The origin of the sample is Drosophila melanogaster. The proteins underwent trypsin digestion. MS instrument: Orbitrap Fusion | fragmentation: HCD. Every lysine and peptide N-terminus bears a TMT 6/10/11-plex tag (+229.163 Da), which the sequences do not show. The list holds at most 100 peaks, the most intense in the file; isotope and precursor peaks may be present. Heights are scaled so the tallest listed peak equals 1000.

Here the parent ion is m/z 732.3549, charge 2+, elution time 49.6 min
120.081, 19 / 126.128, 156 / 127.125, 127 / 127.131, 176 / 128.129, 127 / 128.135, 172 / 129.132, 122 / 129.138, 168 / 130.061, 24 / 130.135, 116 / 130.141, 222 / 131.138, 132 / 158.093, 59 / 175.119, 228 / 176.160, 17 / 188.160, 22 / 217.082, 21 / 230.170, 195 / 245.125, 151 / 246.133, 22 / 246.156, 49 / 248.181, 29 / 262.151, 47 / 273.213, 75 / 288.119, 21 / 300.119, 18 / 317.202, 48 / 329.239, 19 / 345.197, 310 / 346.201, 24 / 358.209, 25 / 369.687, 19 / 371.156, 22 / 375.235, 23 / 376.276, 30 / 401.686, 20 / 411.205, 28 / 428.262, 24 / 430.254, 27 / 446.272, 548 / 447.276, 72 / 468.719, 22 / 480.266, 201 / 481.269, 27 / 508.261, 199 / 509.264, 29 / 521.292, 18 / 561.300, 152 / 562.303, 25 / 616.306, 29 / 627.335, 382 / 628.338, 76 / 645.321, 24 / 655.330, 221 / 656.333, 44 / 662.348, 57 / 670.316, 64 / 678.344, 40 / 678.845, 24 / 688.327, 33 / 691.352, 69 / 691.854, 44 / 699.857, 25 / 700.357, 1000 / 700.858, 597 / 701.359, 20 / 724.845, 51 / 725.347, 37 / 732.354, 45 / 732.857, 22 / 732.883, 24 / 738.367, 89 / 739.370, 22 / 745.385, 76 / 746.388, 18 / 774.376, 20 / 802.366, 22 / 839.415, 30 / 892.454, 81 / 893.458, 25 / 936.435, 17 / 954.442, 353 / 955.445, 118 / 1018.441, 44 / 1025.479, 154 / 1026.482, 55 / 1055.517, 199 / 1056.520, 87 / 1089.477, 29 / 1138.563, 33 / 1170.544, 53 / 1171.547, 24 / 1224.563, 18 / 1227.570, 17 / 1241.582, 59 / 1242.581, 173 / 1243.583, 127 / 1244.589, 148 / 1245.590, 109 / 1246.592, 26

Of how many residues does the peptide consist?
The peptide has 10 residues.

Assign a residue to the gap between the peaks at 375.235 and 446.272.
The observed gap, 71.037, agrees with the residue mass of alanine (A), 71.037.

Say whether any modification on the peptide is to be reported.
Yes (oxidation on M4).

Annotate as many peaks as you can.
  175.12 y1 +R
  262.15 y2 +S
  375.24 y3 +I
  446.27 y4 +A
  561.30 y5 +D
  662.35 y6 +T
  345.20 b1 +D
  508.26 b2 +Y
  655.33 b3 +F
  802.37 b4 +M(ox)
  1018.44 b6 +TD
  1089.48 b7 +A
  158.09 y1-NH3
  245.13 y2-NH3
  358.21 y3-NH3
  428.26 y4-H2O
  645.32 y6-NH3
  745.39 y7-CH4SO
  892.45 y8-CH4SO
  1055.52 y9-CH4SO
  738.37 b4-CH4SO
  839.42 b5-CH4SO
  954.44 b6-CH4SO
  1025.48 b7-CH4SO
  1138.56 b8-CH4SO
  317.20 a1
  480.27 a2
  627.34 a3
  774.38 a4
  700.36 prec-CH4SO^2
  732.35 prec^2
  217.08 internal-TD
  288.12 internal-TDA
  120.08 F immonium
  230.17 tag ion
  126.13 tag reporter
  127.13 tag reporter
  127.13 tag reporter
  128.13 tag reporter
  128.14 tag reporter
  129.13 tag reporter
  129.14 tag reporter
  130.14 tag reporter
  130.14 tag reporter
  131.14 tag reporter
  346.20 b1 13C
  447.28 y4 13C
  481.27 a2 13C
  509.26 b2 13C
  562.30 y5 13C
  628.34 a3 13C
  656.33 b3 13C
  700.86 prec-CH4SO^2 13C
  701.36 prec-CH4SO^2 13C2
  732.86 prec^2 13C
  739.37 b4-CH4SO 13C
  746.39 y7-CH4SO 13C
  893.46 y8-CH4SO 13C
  955.45 b6-CH4SO 13C
  1026.48 b7-CH4SO 13C
  1056.52 y9-CH4SO 13C

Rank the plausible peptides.
DYFM(ox)TDAISR (confident)

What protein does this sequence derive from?
NADH-ubiquinone oxidoreductase 75 kDa subunit, mitochondrial (ND-75, Q94511), residues 695 to 704 (other genes whose proteins hold it: 1).

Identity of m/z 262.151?
m/z 262.151 is labelled y2, which refers to the last 2 residues (SR), charge 1+.

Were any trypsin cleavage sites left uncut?
No site was missed.